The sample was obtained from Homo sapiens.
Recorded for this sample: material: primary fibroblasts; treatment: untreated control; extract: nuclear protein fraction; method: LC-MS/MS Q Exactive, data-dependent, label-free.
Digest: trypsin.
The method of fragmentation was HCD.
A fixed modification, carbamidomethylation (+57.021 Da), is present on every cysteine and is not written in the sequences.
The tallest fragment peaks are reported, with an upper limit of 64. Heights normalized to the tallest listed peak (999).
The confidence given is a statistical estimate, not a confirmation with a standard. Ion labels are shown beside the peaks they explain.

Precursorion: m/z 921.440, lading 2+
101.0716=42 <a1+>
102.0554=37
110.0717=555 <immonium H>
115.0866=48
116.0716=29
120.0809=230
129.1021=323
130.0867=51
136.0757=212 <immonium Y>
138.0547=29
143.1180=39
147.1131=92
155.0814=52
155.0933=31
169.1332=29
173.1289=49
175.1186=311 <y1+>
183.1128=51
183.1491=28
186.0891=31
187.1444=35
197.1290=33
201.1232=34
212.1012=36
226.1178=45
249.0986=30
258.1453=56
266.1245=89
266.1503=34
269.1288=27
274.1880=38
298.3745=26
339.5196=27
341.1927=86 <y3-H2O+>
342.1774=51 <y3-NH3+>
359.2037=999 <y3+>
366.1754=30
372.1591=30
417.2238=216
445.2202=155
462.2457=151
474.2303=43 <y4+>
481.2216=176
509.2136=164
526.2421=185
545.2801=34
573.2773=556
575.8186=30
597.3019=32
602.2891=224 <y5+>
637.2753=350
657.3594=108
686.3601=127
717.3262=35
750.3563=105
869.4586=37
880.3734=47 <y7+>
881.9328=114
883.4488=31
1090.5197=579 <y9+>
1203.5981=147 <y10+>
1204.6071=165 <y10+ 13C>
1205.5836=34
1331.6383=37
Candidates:
1) QLMHQ[Deamidated]LPIYDQDPSR (0.45)
2) QLMHQLPIYDQDPSR isolated at M+1 (0.40)
Deamidation and a 13C precursor both add about 1 Da.
Protein: LIM and cysteine-rich domains protein 1 (LMCD1, Q9NZU5)
Location: 156-170
Protein's organism: Homo sapiens